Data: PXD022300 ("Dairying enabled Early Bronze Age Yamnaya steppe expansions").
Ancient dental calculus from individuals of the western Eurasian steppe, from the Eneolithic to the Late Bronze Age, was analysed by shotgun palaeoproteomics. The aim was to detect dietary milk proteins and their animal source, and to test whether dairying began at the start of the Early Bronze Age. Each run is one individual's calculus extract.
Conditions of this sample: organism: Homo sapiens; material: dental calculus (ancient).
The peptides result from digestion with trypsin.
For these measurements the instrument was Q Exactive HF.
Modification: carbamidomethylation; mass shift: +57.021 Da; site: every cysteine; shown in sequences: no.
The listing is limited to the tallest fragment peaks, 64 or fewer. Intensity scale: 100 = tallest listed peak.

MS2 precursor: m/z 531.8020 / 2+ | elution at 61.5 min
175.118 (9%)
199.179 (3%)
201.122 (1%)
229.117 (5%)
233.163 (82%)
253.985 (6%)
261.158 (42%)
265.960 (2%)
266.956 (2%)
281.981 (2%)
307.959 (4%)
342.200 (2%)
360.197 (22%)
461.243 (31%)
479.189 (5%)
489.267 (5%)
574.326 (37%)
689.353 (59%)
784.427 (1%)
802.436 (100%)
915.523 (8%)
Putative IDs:
  FLLDLTGAGR (prob. 0.99)
Elemental formula: C48H79N13O14 | Matched intensity: 94% | Neutral mass: 1061.589 Da
Annotation: 175.118: y1, 201.122: int(LD-CO), 229.117: int(LD), 233.163: a2, 261.158: b2, 342.200: int(LLD), 360.197: y4, 461.243: y5, 489.267: b4, 574.326: y6, 689.353: y7, 784.427: y8-H2O, 802.436: y8, 915.523: y9